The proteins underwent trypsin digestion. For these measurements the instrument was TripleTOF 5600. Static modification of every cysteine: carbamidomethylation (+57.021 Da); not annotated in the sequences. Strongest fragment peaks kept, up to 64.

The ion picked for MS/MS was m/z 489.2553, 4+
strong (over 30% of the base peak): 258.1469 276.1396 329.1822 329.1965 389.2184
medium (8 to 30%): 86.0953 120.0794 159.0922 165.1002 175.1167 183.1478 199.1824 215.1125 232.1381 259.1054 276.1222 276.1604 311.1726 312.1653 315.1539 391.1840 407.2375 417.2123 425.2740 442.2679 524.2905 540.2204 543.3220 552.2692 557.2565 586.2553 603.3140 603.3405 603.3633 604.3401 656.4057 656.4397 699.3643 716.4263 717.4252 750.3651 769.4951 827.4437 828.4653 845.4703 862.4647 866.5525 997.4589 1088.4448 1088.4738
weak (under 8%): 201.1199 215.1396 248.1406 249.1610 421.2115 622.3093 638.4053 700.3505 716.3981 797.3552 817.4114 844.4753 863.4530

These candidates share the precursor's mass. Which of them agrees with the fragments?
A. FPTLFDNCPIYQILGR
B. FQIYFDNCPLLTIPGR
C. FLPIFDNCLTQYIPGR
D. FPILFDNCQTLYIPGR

B.

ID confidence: 0.99
Annotated peaks:
- y3, 329.1965
- b2, 276.1396
- b3, 389.2184
- y5, 543.3220
- y3-NH3, 312.1653
- y6, 656.4057
- F immonium, 120.0794
- y8, 866.5525
- y3(2+), 165.1002
- y2, 232.1381
- L/I immonium, 86.0953
- y1, 175.1167
- PLLT internal, 425.2740
- y2-NH3, 215.1125
- b2-NH3, 259.1054
- b8, 1088.4448
- y7, 769.4951
- a2, 248.1406
- b6-NH3, 797.3552
- y6-H2O, 638.4053
- LT internal, 215.1396